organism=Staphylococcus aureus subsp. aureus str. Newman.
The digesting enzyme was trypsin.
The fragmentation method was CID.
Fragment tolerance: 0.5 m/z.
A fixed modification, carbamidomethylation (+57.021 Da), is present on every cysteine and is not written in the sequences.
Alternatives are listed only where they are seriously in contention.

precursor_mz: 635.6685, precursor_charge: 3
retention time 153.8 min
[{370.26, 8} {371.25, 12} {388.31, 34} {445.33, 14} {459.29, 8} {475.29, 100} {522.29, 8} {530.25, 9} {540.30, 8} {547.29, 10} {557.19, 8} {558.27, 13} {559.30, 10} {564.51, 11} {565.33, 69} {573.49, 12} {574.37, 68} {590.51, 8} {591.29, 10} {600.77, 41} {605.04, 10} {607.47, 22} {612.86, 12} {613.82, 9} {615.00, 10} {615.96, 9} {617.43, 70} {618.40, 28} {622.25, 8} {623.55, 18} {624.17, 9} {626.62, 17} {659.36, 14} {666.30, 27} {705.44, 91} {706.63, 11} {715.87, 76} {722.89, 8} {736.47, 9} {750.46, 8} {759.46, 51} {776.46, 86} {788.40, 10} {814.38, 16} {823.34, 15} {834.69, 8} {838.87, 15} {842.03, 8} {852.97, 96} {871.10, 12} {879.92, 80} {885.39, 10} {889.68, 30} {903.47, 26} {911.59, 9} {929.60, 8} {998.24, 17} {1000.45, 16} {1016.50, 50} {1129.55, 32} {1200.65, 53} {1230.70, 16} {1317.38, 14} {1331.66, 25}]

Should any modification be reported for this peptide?
No, none to report.

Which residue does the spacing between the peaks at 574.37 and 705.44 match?
Between the peaks lies a gap of 131.07, matching methionine (M), for which the residue mass is 131.04.

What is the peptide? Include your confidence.
SIEEVTDEILAMVSQIK
Reliability: confident

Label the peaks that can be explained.
475.29 y4, 852.97 y15++, 705.44 y6, 776.46 y7, 879.92 b16++, 715.87 b13++, 565.33 b10++, 574.37 y5, 1200.65 b11, 759.46 b14++, 1016.50 b9, 600.77 b11++, 388.31 y3, 1129.55 b10, 889.68 y8, 666.30 b12++, 903.47 b8, 1331.66 b12, 823.34 b15++, 659.36 b6, 445.33 y8++, 558.27 b5, 871.10 b16-H2O++, 371.25 y3-NH3, 706.63 y6 isotope, 788.40 y14++, 885.39 b8-H2O, 615.00 y11-H2O++, 624.17 y11++, 370.26 y3-H2O, 540.30 b5-H2O, 459.29 b4, 750.46 b14-H2O++

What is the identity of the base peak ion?
The identity of the m/z 475.29 peak is y4: the last 4 residues (SQIK), charge 1+.

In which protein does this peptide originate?
Cytidylate kinase (cmk, A6QH26), residues 203 to 219.

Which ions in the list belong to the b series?
b4, b5, b6, b8, b9, b10, b11, b12, b13, b14, b15 and b16.

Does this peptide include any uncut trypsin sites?
None were missed.